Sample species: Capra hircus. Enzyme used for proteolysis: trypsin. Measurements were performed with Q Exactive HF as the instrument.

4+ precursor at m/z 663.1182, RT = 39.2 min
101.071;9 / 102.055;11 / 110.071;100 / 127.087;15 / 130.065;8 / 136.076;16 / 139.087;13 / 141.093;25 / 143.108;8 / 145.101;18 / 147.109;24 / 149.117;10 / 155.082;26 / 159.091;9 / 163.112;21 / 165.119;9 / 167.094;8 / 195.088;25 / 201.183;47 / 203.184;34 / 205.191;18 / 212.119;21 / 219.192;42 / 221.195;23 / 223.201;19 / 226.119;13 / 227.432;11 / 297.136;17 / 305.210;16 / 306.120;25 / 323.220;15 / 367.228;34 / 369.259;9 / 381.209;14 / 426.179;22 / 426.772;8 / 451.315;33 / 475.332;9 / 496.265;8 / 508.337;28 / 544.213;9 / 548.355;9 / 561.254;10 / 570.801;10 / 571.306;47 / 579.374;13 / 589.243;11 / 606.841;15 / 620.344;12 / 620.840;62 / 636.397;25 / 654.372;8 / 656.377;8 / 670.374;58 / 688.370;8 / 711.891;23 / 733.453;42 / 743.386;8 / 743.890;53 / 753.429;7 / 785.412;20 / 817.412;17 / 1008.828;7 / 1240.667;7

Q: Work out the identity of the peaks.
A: 451.315 y1 | 508.337 y2 | 579.374 y3 | 636.397 y4 | 733.453 y5 | 367.228 y5++ | 369.259 b1++ | 426.772 b2++ | 571.306 b4++ | 1240.667 b5 | 620.840 b5++ | 670.374 b6++ | 743.890 b7++ | 817.412 b8++ | 226.119 int. PGA | 102.055 imm(E) | 305.210 cleaved tag

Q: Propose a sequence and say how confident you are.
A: (+304.21)-K(+304.21)DC(+57.02)EVVM(+15.99)M(+15.99)IGLPGAGK(+304.21) (prob. 99%)

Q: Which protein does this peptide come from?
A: Heterogeneous nuclear ribonucleoprotein U (HNRNPU, A0A452DR33), residues 476 to 491 (not unique: other genes encoding it, 1).

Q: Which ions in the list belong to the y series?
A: y1, y2, y3, y4 and y5.